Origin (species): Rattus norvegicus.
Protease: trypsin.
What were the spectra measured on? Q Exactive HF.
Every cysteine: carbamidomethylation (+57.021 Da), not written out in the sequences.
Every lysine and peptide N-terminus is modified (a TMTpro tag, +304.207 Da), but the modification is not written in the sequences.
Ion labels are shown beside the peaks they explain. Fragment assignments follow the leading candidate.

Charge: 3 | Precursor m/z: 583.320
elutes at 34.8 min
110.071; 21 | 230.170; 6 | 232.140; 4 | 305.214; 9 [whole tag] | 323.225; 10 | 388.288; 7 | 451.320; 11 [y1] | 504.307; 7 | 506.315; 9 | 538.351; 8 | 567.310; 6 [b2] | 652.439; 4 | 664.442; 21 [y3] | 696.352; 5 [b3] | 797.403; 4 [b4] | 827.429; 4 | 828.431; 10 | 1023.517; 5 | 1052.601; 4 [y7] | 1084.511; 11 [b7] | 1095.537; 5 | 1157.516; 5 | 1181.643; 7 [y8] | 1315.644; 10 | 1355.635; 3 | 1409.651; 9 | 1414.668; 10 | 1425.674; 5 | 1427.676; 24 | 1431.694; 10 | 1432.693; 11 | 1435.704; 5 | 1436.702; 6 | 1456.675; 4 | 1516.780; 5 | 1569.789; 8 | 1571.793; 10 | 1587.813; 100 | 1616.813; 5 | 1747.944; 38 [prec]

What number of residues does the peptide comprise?
Residue count: 10.

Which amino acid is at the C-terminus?
Lysine, written K.

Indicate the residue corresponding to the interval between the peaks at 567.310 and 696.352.
Measured gap 129.042 versus residue mass 129.043: a match to glutamate (E).

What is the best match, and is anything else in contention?
FDETTADGRK (99%)